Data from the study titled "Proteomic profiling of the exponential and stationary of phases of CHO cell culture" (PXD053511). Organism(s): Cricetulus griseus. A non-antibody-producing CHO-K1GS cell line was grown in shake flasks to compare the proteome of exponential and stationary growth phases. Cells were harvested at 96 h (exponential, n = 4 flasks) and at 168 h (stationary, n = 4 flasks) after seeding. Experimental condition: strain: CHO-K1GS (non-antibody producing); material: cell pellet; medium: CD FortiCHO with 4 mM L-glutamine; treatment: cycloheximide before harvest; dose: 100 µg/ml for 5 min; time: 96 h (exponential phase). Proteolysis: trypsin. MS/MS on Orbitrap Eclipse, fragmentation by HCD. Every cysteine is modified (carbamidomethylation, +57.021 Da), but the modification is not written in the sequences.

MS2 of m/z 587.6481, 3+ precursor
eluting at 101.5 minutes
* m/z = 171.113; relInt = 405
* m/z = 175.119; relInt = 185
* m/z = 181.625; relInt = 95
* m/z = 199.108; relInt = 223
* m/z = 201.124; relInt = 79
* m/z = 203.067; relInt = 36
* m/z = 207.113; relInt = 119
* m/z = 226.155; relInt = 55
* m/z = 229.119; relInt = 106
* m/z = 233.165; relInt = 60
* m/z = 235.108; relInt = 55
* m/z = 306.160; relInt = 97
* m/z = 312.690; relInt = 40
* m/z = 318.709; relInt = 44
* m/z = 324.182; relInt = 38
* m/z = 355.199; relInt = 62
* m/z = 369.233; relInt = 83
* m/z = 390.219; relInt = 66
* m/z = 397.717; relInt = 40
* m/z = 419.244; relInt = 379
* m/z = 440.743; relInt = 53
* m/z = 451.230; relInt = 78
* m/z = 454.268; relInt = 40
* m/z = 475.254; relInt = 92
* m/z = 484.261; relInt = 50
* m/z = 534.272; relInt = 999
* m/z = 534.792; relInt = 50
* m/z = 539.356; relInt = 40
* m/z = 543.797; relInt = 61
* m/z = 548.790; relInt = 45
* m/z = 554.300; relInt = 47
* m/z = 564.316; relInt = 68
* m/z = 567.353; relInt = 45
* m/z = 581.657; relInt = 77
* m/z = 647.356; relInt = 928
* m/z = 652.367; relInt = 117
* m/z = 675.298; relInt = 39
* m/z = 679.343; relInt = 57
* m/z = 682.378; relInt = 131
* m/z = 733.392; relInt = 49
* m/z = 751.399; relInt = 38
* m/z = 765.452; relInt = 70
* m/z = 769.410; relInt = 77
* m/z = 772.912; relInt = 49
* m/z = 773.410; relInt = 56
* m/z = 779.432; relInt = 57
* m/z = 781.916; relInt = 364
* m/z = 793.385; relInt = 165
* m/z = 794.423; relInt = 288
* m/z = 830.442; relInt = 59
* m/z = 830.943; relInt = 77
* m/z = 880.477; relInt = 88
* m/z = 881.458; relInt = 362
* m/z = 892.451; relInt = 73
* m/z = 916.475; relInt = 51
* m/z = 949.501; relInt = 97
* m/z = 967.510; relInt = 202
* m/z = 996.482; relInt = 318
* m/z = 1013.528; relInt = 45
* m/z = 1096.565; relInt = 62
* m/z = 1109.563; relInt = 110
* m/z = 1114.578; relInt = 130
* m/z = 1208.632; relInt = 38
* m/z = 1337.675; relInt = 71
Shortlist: {"TPPKEVLDSFLDLMR": "confident"}
Precursor mass error: +2.6 ppm; Matched intensity: 83%; Bond coverage: 14 of 14; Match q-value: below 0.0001; Source protein: Amino acid transporter (Slc1a5, A0A3L7H4J3); Protein positions: 176-190; Organism: Cricetulus griseus; Measured neutral mass: 1759.922 Da
Labelled peaks:
* m/z = 171.113; relInt = 405; ion = a2
* m/z = 175.119; relInt = 185; ion = y1
* m/z = 181.625; relInt = 95; ion = unassigned
* m/z = 199.108; relInt = 223; ion = b2
* m/z = 201.124; relInt = 79; ion = int. EV-CO
* m/z = 203.067; relInt = 36; ion = int. DS
* m/z = 207.113; relInt = 119; ion = int. SF-CO
* m/z = 226.155; relInt = 55; ion = int. PK
* m/z = 229.119; relInt = 106; ion = int. EV
* m/z = 233.165; relInt = 60; ion = unassigned
* m/z = 235.108; relInt = 55; ion = int. SF
* m/z = 306.160; relInt = 97; ion = y2
* m/z = 312.690; relInt = 40; ion = unassigned
* m/z = 318.709; relInt = 44; ion = unassigned
* m/z = 324.182; relInt = 38; ion = y5²⁺
* m/z = 355.199; relInt = 62; ion = int. PKE
* m/z = 369.233; relInt = 83; ion = unassigned
* m/z = 390.219; relInt = 66; ion = unassigned
* m/z = 397.717; relInt = 40; ion = y6²⁺
* m/z = 419.244; relInt = 379; ion = y3
* m/z = 440.743; relInt = 53; ion = b8²⁺
* m/z = 451.230; relInt = 78; ion = unassigned
* m/z = 454.268; relInt = 40; ion = int. PKEV
* m/z = 475.254; relInt = 92; ion = b9-H2O²⁺
* m/z = 484.261; relInt = 50; ion = b9²⁺
* m/z = 534.272; relInt = 999; ion = y4
* m/z = 534.792; relInt = 50; ion = unassigned
* m/z = 539.356; relInt = 40; ion = unassigned
* m/z = 543.797; relInt = 61; ion = unassigned
* m/z = 548.790; relInt = 45; ion = b10-H2O²⁺
* m/z = 554.300; relInt = 47; ion = unassigned
* m/z = 564.316; relInt = 68; ion = unassigned
* m/z = 567.353; relInt = 45; ion = int. PKEVL
* m/z = 581.657; relInt = 77; ion = unassigned
* m/z = 647.356; relInt = 928; ion = y5
* m/z = 652.367; relInt = 117; ion = b6
* m/z = 675.298; relInt = 39; ion = unassigned
* m/z = 679.343; relInt = 57; ion = unassigned
* m/z = 682.378; relInt = 131; ion = int. PKEVLD
* m/z = 733.392; relInt = 49; ion = y12²⁺
* m/z = 751.399; relInt = 38; ion = unassigned
* m/z = 765.452; relInt = 70; ion = b7
* m/z = 769.410; relInt = 77; ion = unassigned
* m/z = 772.912; relInt = 49; ion = y13-H2O²⁺
* m/z = 773.410; relInt = 56; ion = y13-NH3²⁺
* m/z = 779.432; relInt = 57; ion = unassigned
* m/z = 781.916; relInt = 364; ion = y13²⁺
* m/z = 793.385; relInt = 165; ion = unassigned
* m/z = 794.423; relInt = 288; ion = y6
* m/z = 830.442; relInt = 59; ion = y14²⁺
* m/z = 830.943; relInt = 77; ion = y14²⁺+i
* m/z = 880.477; relInt = 88; ion = b8
* m/z = 881.458; relInt = 362; ion = y7
* m/z = 892.451; relInt = 73; ion = unassigned
* m/z = 916.475; relInt = 51; ion = unassigned
* m/z = 949.501; relInt = 97; ion = b9-H2O
* m/z = 967.510; relInt = 202; ion = b9
* m/z = 996.482; relInt = 318; ion = y8
* m/z = 1013.528; relInt = 45; ion = unassigned
* m/z = 1096.565; relInt = 62; ion = b10-H2O
* m/z = 1109.563; relInt = 110; ion = y9
* m/z = 1114.578; relInt = 130; ion = b10
* m/z = 1208.632; relInt = 38; ion = y10
* m/z = 1337.675; relInt = 71; ion = y11